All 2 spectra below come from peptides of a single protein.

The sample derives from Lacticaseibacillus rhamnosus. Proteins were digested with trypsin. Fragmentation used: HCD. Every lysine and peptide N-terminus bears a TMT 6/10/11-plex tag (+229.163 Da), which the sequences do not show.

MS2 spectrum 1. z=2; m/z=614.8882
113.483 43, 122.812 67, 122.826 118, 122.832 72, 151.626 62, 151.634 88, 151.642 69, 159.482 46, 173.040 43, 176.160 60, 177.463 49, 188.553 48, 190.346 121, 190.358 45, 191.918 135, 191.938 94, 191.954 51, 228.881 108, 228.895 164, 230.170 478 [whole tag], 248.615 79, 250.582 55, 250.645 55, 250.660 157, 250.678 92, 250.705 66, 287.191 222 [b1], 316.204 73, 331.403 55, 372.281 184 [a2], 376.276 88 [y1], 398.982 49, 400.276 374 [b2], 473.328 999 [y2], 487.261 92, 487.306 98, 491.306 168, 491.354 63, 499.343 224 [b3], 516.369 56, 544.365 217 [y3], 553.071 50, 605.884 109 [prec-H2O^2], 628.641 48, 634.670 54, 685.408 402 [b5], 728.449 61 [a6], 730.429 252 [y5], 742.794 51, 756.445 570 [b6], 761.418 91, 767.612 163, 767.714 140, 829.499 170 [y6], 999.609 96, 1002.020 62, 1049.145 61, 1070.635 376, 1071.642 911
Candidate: GLVDAAPK (firm, 99%)

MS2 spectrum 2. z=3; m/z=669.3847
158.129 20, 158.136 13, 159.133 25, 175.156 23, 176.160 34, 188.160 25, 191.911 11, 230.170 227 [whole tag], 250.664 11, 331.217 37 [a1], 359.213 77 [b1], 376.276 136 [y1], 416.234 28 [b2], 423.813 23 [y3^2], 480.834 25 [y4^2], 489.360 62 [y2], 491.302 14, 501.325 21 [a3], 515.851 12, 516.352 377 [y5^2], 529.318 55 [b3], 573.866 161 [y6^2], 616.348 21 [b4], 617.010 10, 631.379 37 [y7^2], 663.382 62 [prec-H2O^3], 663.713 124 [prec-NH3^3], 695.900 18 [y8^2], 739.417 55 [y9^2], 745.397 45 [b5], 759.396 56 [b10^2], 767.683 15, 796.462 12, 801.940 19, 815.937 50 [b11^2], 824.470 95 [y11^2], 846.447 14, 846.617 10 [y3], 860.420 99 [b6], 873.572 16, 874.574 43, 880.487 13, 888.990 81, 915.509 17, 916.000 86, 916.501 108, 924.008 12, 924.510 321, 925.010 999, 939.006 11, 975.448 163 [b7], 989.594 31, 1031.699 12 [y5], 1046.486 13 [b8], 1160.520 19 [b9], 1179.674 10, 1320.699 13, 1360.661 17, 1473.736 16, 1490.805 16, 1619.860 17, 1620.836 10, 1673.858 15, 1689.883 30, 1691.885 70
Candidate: EGLSEDDANKIK (firm, 99%)

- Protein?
  Large ribosomal subunit protein bL12 (rplL, A0A2A5L7S3).

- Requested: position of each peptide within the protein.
  GLVDAAPK (87-94), EGLSEDDANKIK (98-109).

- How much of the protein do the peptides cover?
  Residues covered: 20; residues in the protein: 122; coverage: 16%.